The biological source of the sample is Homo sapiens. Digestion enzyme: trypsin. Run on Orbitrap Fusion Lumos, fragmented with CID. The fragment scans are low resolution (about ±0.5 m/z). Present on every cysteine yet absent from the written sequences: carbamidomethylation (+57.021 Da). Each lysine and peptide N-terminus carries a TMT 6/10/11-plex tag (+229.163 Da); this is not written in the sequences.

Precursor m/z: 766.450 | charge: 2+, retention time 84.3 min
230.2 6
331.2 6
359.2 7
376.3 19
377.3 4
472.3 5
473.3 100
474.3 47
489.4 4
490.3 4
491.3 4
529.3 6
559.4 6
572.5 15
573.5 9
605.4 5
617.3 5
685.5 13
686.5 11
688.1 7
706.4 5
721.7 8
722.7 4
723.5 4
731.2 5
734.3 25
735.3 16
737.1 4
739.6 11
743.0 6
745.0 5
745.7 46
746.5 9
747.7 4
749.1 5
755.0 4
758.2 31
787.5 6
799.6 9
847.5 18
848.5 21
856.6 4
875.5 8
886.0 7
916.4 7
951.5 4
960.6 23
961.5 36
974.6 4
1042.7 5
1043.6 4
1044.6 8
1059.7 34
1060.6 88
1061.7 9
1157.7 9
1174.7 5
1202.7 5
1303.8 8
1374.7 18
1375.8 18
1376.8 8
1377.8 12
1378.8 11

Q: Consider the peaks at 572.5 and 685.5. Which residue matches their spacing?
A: They sit 113.0 apart, and that matches leucine or isoleucine (L/I) (residue mass 113.1).

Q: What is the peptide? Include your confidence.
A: TCNEIIVPK - 99%

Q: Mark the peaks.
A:
* 331.2 = b(1)
* 359.2 = y(1)-17
* 376.3 = y(1)
* 377.3 = y(1) iso1
* 473.3 = y(2)
* 491.3 = b(2)
* 572.5 = y(3)
* 605.4 = b(3)
* 685.5 = y(4)
* 706.4 = a(4)
* 734.3 = b(4)
* 847.5 = b(5)
* 960.6 = b(6)
* 1042.7 = b(7)-17
* 1043.6 = b(7)-17 iso1
* 1059.7 = b(7)

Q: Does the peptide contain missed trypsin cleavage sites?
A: There are none.